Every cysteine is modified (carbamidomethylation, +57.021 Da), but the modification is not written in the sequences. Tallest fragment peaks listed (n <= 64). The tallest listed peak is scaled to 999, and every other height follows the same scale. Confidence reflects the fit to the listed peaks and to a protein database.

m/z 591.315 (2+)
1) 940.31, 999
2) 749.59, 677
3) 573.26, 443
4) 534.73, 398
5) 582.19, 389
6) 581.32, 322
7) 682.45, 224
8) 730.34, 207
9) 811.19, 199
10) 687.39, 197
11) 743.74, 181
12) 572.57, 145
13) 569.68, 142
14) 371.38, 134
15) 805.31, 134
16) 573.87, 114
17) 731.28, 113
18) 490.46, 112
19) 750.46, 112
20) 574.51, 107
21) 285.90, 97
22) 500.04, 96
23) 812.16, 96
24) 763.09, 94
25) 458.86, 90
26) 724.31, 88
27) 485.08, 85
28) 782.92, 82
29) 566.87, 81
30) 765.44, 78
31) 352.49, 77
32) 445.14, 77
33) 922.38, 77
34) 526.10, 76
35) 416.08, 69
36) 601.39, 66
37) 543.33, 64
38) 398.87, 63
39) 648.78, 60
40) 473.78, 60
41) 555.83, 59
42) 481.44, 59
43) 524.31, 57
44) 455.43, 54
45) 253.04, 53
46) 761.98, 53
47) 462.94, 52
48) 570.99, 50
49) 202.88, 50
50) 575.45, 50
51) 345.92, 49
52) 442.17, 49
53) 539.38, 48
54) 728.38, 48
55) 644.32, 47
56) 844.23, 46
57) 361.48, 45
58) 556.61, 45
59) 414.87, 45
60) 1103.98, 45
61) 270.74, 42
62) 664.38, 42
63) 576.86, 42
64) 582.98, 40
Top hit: IKEETGFTTR
Conf.: 0.99
Matched intensity: 40%; Cleavages seen: 7 of 9; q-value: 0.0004; Protein's organism: Trichococcus patagoniensis; Residues whose order the peaks leave open: T8-R10
Annotated peaks: y8 (940.31), y9++ (534.73), p-H2O++ (582.19), y5 (581.32), y6 (682.45), y7 (811.19), b3 (371.38), b7 (805.31), b4 (500.04), y7 13C (812.16), y8-H2O (922.38), b5 (601.39), y4 (524.31), y6-H2O (664.38)

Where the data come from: Organism: Trichococcus patagoniensis. Sample details: strain: DSM 18806T; material: cells; treatment: growth at 0 °C; extract: French press lysate, in-gel tryptic digest; fraction: gel slice b. enzyme=trypsin. These are CID spectra acquired on LTQ Orbitrap. The fragment scans are low resolution (about ±0.5 m/z).